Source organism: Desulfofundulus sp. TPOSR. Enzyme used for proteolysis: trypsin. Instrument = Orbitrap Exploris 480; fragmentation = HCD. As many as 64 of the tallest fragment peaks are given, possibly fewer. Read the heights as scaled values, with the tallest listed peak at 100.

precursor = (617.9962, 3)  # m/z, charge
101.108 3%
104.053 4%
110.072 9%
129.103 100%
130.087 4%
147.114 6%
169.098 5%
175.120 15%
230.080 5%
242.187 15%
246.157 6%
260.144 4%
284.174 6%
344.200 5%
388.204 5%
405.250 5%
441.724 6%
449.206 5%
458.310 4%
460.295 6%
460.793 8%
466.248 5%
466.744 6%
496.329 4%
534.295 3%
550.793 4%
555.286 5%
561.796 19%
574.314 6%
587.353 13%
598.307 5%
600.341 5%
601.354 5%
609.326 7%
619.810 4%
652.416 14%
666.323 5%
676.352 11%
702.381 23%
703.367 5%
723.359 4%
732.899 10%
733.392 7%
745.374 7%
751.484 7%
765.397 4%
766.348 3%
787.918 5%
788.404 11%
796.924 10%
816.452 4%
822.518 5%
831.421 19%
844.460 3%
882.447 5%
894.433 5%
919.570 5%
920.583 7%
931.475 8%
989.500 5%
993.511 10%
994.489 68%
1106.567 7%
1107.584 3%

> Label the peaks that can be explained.
- y1, 175.12
- y5, 598.31
- y6, 745.37
- y7, 882.45
- y7²⁺, 441.72
- y10²⁺, 555.29
- y11²⁺, 619.81
- y12²⁺, 676.35
- y13²⁺, 732.90
- y14²⁺, 796.92
- y15³⁺, 574.31
- b2, 260.14
- b3, 388.20
- y14-H2O²⁺, 787.92
- y14-NH3²⁺, 788.40
- imm(K), 101.11
- imm(M), 104.05
- imm(H), 110.07

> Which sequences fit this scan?
#1 MKQLLEAGVHFGHQTR | 99%